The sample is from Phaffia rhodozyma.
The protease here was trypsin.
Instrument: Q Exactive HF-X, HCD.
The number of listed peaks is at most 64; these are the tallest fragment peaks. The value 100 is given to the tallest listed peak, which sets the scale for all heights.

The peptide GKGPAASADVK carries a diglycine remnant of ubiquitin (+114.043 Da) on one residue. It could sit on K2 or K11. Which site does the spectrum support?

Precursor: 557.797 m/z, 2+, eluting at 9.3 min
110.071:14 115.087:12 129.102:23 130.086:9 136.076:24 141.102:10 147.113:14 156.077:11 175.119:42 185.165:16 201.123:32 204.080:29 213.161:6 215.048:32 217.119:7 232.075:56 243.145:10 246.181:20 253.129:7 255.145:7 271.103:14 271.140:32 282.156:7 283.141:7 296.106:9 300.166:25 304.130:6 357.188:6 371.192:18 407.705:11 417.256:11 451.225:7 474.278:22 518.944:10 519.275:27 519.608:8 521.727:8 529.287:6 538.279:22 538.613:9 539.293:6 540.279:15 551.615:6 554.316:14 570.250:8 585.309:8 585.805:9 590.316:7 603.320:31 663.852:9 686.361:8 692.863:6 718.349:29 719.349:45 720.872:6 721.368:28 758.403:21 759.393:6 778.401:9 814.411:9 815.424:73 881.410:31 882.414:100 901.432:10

The modification is placed on K2, which gives GK[GG]GPAASADVK. Evidence: b2 at 300.166, y5 at 519.275 and y9 at 815.424. Fits K2. Does not fit K11.

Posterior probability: 0.99
Marked peaks: 147.113 y1, 246.181 y2, 519.275 y5, 590.316 y6, 758.403 y8, 815.424 y9, 529.287 y10++, 300.166 b2, 357.188 b3, 129.102 y1-H2O, 130.086 y1-NH3, 371.192 y8-NH3++, 282.156 b2-H2O, 283.141 b2-NH3